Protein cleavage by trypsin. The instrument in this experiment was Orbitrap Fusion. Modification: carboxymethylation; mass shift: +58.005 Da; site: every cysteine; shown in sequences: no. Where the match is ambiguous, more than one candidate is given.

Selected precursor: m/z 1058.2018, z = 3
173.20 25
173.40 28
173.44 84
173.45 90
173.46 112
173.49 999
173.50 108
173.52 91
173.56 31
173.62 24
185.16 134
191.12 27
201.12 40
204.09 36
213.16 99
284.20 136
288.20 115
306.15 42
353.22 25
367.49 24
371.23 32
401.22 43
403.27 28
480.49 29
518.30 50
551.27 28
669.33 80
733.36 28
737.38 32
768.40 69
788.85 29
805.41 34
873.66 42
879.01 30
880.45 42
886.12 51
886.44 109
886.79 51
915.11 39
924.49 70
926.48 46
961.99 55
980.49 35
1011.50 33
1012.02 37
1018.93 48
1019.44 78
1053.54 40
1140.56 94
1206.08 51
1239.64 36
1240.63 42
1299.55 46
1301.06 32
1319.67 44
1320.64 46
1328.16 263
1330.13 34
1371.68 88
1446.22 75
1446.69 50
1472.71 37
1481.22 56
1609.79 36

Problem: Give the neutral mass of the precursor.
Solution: Taking the proton mass 1.00728 off the m/z and then multiplying by 3 gives 3171.584 Da.

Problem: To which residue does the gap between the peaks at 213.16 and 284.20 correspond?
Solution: The gap is 71.04, which matches alanine (A), residue mass 71.04.

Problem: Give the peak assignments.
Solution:
ion	m/z
y2	288.20
y5	669.33
y6	768.40
y8	924.49
y9	1053.54
y10	1140.56
y11	1239.64
y15	1609.79
y15^2	805.41
y17^2	926.48
y18^2	961.99
y19^2	1011.50
y23^2	1206.08
y25^2	1328.16
y26^2	1371.68
b2	213.16
b3	284.20
b5	518.30
a2	185.16
int AFS	306.15

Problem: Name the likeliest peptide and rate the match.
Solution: LVAFSPFSSSQVALENANAVSEGVVHEDLR
Confidence: very strong

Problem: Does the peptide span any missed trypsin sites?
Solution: Missed sites: 0.

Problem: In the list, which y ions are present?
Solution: y2, y5, y6, y8, y9, y10, y11, y15, y17, y18, y19, y23, y25 and y26.

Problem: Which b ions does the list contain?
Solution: b2, b3 and b5.

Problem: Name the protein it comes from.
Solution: Nucleolar protein 56 (NOP56, A0A8D1UG99), residues 48 to 77.